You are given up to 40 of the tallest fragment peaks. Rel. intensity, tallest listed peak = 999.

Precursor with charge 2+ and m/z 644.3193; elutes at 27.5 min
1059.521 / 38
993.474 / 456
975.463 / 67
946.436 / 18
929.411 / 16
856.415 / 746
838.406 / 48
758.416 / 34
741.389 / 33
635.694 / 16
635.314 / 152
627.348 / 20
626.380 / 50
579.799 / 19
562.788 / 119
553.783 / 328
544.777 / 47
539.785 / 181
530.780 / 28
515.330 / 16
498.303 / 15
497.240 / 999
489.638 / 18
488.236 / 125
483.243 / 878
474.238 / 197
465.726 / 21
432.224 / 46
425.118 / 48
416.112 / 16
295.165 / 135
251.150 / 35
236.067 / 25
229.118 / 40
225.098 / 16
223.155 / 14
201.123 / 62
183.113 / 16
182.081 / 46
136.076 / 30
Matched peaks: immonium Y 136.076, y1 182.081, a2 201.123, internal HL-28 223.155, b2 229.118, internal HL 251.150, y2 295.165, y3 432.224, b8-18^2+ 488.236, b8^2+ 497.240, b4 498.303, b9-18^2+ 544.777, b9^2+ 553.783, y9^2+ 579.799, b5 627.348, precursor-18^2+ 635.314, b6 741.389, b7-18 838.406, b7 856.415, y7-17 929.411, y7 946.436, b8-18 975.463, b8 993.474, y8 1059.521
Best match: EVIRENDHLY
Confidence: 0.99
Precursor error: -1.1 ppm | Intensity explained: 68% | Backbone bonds with an ion: 9 of 9 | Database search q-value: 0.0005 | Precursor neutral mass: 1286.624 Da

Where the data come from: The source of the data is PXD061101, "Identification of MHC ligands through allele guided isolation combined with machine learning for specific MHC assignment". The sample comes from Homo sapiens. Sample conditions: strain: LP-1; material: cell line MHC class I immunopeptides; extract: 35% acetonitrile C18 elution. Protease treatment was omitted before the peptides were measured. The mass spectrometer used was Q Exactive, with HCD as the fragmentation method.